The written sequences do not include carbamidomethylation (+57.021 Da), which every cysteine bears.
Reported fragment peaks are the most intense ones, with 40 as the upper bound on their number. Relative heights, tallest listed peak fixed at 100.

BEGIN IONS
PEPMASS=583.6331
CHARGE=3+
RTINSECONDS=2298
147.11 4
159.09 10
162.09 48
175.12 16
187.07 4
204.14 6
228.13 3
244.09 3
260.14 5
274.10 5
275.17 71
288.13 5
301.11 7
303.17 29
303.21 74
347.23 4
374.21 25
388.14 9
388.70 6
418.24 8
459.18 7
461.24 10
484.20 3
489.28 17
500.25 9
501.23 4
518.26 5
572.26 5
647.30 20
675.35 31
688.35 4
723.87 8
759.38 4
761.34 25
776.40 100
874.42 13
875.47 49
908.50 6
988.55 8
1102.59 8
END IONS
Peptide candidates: {"(+26)-IYASGENLVTWADKR": "good"}
Mods: an acetaldehyde adduct on the N-terminus
Calculated monoisotopic mass: 1747.8893 Da
Bonds covered: 13 of 14
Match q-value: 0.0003
Residues the ladder does not order: I1-Y2
Fragment annotation:
159.09 → immonium W
175.12 → y1+
187.07 → int GE
228.13 → int NL
244.09 → int EN
260.14 → int TW-CO
274.10 → int SGE
275.17 → a2+
288.13 → int TW
301.11 → int GEN
303.17 → b2+
303.21 → y2+
374.21 → b3+
388.14 → int SGEN
388.70 → y6++
418.24 → y3+
461.24 → b4+
489.28 → y4+
500.25 → b5-H2O+
518.26 → b5+
647.30 → b6+
675.35 → y5+
688.35 → y12++
723.87 → y13++
759.38 → y6-NH3+
761.34 → b7+
776.40 → y6+
874.42 → b8+
875.47 → y7+
988.55 → y8+
1102.59 → y9+

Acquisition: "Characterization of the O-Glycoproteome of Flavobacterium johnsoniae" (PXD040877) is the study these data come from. The material is from Flavobacterium johnsoniae UW101. Sample details: strain: UW101; material: soluble fraction; extract: SDS-PAGE gel bands, trypsin digest. enzyme=trypsin. Instrument | Orbitrap Fusion Lumos.